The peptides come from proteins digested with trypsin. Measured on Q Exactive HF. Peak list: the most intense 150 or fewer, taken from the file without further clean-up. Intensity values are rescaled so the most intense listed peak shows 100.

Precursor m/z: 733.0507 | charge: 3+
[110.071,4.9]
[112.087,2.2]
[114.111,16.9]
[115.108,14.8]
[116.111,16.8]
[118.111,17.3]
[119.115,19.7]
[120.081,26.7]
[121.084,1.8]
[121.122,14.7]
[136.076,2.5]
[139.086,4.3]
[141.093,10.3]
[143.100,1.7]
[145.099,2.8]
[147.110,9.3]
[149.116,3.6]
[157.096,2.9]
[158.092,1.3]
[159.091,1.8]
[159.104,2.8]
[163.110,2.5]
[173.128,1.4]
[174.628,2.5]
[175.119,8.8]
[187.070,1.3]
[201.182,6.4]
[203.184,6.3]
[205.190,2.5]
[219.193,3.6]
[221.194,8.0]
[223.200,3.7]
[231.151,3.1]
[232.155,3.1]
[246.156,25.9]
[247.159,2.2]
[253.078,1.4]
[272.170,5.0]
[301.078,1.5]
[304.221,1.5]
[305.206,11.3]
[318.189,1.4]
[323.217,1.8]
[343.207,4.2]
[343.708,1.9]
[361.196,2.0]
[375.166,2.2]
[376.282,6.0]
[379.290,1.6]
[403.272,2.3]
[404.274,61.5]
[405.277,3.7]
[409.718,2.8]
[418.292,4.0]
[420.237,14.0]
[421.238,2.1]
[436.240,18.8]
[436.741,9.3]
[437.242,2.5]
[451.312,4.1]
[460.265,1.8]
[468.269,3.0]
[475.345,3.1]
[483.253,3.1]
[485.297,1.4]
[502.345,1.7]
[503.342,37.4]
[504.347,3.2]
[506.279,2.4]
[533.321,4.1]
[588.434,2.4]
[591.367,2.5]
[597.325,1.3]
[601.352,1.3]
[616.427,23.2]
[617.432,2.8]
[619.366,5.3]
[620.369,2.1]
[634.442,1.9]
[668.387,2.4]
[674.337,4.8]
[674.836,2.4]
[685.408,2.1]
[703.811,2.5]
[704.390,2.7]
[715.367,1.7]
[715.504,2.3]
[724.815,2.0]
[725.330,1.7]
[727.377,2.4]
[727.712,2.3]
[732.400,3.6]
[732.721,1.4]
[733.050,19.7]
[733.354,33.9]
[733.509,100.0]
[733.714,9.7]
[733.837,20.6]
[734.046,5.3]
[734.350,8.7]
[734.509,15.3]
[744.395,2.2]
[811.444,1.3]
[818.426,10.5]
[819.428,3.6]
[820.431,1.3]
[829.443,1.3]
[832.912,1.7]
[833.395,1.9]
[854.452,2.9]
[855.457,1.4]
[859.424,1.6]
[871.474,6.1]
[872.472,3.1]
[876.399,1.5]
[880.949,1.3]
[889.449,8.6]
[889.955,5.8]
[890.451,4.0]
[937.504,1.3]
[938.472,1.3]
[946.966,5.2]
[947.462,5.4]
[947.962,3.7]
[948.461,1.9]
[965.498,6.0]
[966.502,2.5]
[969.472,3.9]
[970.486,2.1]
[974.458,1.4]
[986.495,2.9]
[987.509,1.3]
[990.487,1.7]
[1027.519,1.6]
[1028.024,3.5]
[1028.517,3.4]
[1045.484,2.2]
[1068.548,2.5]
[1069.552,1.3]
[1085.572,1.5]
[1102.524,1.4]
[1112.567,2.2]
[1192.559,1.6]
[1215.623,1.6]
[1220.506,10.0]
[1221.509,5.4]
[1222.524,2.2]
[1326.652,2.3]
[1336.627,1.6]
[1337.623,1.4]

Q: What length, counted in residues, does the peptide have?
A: Residues: 17.

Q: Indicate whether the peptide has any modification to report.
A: Yes, it has an iTRAQ 8-plex tag on the N-terminus.

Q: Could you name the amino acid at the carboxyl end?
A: Arginine (R)

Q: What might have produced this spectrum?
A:
* [+304.2054]-DIGNNFFVDGESIGRPR - almost certain, 99%

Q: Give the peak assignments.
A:
- imm(R-NH3), 112.087
- tag reporter, 114.111
- tag reporter, 115.108
- tag reporter, 116.111
- tag reporter, 118.111
- tag reporter, 119.115
- tag reporter, 121.122
- y1-NH3, 158.092
- y1, 175.119
- y2, 272.170
- y6²⁺, 343.207
- y6²⁺ M+1, 343.708
- b1, 420.237
- b1 M+1, 421.238
- y8²⁺, 436.240
- y8²⁺ M+1, 436.741
- y8²⁺ M+2, 437.242
- y4-NH3, 468.269
- y4, 485.297
- b2, 533.321
- y6-NH3, 668.387
- y6, 685.408
- b4, 704.390
- parent-NH3³⁺, 727.377
- parent-NH3³⁺ M+1, 727.712
- parent³⁺, 733.050
- b5, 818.426
- b5 M+1, 819.428
- b5 M+2, 820.431
- y15²⁺, 832.912
- y8-NH3, 854.452
- y8-NH3 M+1, 855.457
- y8, 871.474
- y8 M+1, 872.472
- y16-NH3²⁺, 880.949
- y16²⁺, 889.449
- y16²⁺ M+1, 889.955
- y16²⁺ M+2, 890.451
- a6, 937.504
- b6, 965.498
- b6 M+1, 966.502
- y9-NH3, 969.472
- y9, 986.495
- y10-NH3, 1068.548
- y10-NH3 M+1, 1069.552
- y10, 1085.572
- b7, 1112.567
- y11-NH3, 1215.623
- b9, 1326.652

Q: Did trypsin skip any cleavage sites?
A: No, none.

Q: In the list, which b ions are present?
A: b1, b2, b4, b5, b6, b7 and b9.

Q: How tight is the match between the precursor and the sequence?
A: The expected m/z is 733.0483, making the error +3.3 ppm.

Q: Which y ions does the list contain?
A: y1, y2, y4, y6, y8, y9, y10, y15 and y16.